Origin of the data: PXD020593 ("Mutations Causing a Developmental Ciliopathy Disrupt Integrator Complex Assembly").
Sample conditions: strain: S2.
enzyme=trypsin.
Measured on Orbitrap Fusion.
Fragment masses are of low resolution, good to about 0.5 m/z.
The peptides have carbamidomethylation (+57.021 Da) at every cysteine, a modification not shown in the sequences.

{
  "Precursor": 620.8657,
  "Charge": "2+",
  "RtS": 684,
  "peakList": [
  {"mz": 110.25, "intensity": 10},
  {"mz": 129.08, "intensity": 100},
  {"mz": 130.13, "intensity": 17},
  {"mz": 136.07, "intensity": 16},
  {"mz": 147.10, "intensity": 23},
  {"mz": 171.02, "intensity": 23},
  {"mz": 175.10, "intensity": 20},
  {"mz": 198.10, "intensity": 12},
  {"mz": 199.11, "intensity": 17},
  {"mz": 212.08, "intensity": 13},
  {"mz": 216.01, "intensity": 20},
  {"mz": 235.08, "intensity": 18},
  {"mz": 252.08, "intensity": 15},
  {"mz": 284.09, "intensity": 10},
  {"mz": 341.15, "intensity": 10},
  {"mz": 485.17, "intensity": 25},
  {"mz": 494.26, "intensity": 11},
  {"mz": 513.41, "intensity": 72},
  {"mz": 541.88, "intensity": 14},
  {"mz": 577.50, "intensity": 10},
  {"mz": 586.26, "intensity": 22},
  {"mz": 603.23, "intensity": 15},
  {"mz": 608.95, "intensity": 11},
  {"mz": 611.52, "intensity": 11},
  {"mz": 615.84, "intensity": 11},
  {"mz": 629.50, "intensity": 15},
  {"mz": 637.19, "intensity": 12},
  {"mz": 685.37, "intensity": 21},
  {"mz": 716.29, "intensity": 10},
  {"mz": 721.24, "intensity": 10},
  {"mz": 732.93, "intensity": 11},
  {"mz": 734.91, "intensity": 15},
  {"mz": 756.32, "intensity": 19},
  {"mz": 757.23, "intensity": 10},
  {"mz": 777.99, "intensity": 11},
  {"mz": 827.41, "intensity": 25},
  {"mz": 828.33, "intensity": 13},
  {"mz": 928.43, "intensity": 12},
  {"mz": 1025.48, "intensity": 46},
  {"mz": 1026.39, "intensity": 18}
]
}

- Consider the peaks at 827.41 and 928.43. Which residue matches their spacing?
  The gap is 101.02, which matches threonine (T), residue mass 101.05.

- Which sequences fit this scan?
  * SKPTAAVTPIQK (99%)

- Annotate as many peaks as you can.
  129.08: y1-18; 513.41: y10^2; 1025.48: y10; 827.41: y8; 485.17: y4 or b5; 147.10: y1; 586.26: y5; 685.37: y6; 216.01: b2; 756.32: y7 or b8; 1026.39: y10 iso1; 199.11: b2-17; 828.33: y8 iso1; 637.19: b7-18; 198.10: b2-18; 928.43: y9; 577.50: y11^2

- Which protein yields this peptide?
  JIL-1 anchoring and stabilizing protein, isoform A (Jasper, Q9VAA9, Drosophila melanogaster), residues 205 to 216.

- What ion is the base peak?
  The m/z 129.08 peak is y1-18, meaning the last residue (K), charge 1+ after loss of water.

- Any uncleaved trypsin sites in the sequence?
  Missed cleavages: none.

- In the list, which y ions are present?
  y1, y5, y6, y8, y9, y10 and y11.